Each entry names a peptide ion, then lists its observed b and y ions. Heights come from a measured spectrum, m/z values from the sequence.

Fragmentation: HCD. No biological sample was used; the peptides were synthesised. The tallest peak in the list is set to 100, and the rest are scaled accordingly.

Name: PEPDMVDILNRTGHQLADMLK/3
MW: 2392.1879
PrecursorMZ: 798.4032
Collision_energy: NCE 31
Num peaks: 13
147.113 17 y1
227.103 53 b2
260.197 8 y2
391.237 9 y3
506.264 7 y4
748.904 6 y13(2+)
805.446 10 y14(2+)
862.959 22 y15(2+)
912.493 18 y16(2+)
978.014 20 y17(2+)
1035.527 14 y18(2+)
1084.054 100 y19(2+)
1148.575 10 y20(2+)

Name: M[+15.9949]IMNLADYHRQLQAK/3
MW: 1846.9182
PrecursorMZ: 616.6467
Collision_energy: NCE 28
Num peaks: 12
147.113 28 y1
218.150 4 y2
261.127 20 b2
392.167 11 b3
522.291 17 y8(2+)
579.804 6 y9(2+)
615.323 14 y10(2+)
671.865 15 y11(2+)
728.886 41 y12(2+)
794.407 100 y13(2+)
850.949 8 y14(2+)
851.414 9 b14(2+)

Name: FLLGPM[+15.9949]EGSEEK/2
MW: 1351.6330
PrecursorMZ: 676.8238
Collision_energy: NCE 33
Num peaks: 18
147.113 11 y1
261.160 100 b2
276.155 10 y2
374.244 6 b3
413.168 2 y7(2+)
431.265 3 b4
461.695 66 y8(2+)
490.205 40 y9(2+)
492.230 5 y4
546.747 43 y10(2+)
549.251 17 y5
603.290 2 y11(2+)
678.294 16 y6
825.329 7 y7
922.382 29 y8
979.404 85 y9
1092.488 40 y10
1205.572 2 y11

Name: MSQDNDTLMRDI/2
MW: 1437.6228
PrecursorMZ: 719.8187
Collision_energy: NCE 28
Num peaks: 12
219.080 14 b2
403.230 42 y3
534.270 57 y4
610.782 14 y10(2+)
647.354 25 y5
654.298 19 y11(2+)
748.402 45 y6
863.429 29 y7
977.472 57 y8
1092.499 100 y9
1220.558 26 y10
1307.590 30 y11